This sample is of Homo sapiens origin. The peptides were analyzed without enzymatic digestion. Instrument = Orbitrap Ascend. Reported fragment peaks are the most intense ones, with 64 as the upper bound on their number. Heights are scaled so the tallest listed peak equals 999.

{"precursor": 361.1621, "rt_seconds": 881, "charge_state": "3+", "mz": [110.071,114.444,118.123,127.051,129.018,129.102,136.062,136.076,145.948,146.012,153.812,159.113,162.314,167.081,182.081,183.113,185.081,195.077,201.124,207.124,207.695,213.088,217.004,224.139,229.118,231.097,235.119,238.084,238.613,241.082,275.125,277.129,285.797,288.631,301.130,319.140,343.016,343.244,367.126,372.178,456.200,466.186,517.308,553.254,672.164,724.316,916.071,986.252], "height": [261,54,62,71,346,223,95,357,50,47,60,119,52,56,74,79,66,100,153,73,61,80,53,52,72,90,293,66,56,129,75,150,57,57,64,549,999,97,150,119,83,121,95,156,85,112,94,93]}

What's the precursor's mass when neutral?
Using (m/z − 1.00728) × 3, the mass is 1080.464 Da.

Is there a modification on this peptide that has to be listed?
None.

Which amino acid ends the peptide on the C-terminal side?
Y, tyrosine.

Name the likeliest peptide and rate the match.
1. VEEGNPHHY (very strong, 99%)

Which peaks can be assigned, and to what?
Imm-H = 110.07 | Imm-Y = 136.08 | y1 = 182.08 | a2 = 201.12 | b2 = 229.12 | y4^2+ = 277.13 | y2-H2O = 301.13 | y2 = 319.14 | internal PHH = 372.18 | y3 = 456.20 | y4 = 553.25 | y6 = 724.32